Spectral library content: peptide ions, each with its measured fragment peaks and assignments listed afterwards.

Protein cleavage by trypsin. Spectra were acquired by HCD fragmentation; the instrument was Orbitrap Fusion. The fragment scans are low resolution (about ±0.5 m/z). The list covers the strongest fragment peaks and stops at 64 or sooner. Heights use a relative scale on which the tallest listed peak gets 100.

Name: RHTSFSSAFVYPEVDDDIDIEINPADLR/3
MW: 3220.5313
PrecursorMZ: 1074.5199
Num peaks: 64
129.2 23
136.1 29 imm. Y
175.1 12 y1
201.2 12
227.1 22
228.1 12
288.2 47 y2
326.2 15
393.4 13
428.6 17
434.2 16
437.6 19 b8 2+
441.3 17
469.2 17
497.3 13
511.4 56 b9 2+
556.3 14
560.6 25 b10 2+
561.4 15
571.3 42 y5
582.3 15
634.3 17
671.2 23
685.3 43 y6
686.4 13 y6 isotope
740.5 15
798.4 33 y7
799.4 14 y7 isotope
855.4 38
856.4 19
874.4 33 b8
875.5 16 b8 isotope
876.6 13
899.3 19
927.5 55 y8
928.4 22 y8 isotope
949.4 15
969.7 20 y17 2+
970.5 28
977.5 14 b17 2+
1021.4 40 b9
1022.5 22
1040.6 28 y9
1042.8 22
1120.5 77 b10
1121.5 34 b10 isotope
1155.5 64 y10
1156.5 36 y10 isotope
1184.5 18
1191.6 17
1212.4 21 b21 2+
1255.5 27 a11
1268.5 25 y11
1283.5 100 b11
1284.5 57 b11 isotope
1285.5 26
1320.7 17
1383.7 12 y12
1434.5 15
1435.6 12
1470.7 19
1471.6 14
1613.6 15 y14
1614.7 13 y14 isotope
How sure: firm, 99%

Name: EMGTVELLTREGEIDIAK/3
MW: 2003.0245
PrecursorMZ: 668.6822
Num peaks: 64
129.1 14 y1-H2O
131.0 19 b2 2+
147.1 22 y1
167.0 24
185.1 36
187.1 10
215.2 12
218.1 27 y2
229.2 9
233.0 46 a2
243.1 15 b2-H2O
261.1 9 b2
300.1 6 b3-H2O
318.2 10 b3
331.2 18 y3
355.0 7
373.2 7 y7 2+
383.1 34
401.1 31 b4-H2O
402.1 5 b4-H2O isotope
446.3 8 y4
454.2 17
455.1 5
482.2 16
500.2 11 b5-H2O
515.8 5 y9 2+
559.3 7 y5
566.4 22
576.0 8
622.9 29 y11 2+
623.8 4
629.1 9 b6-H2O
656.8 8
679.5 53 y12 2+
680.4 5
702.5 12
735.0 15 y13-H2O 2+
743.8 81 y13 2+
744.5 64
793.5 78 y14 2+
794.4 16
801.3 7
844.1 14 y15 2+
863.6 11 y16-H2O 2+
872.6 100 y16 2+
873.4 12
874.4 5
914.3 7
915.5 4
938.1 5 y17 2+
1027.4 9
1028.5 4
1131.5 4 y10
1156.5 14
1157.5 7
1244.6 4 y11
1255.6 6
1269.6 5
1340.7 7 y12-NH3
1341.7 5 y12-NH3 isotope
1413.6 10
1414.7 6
1526.7 4
1597.8 3
How sure: firm, 99%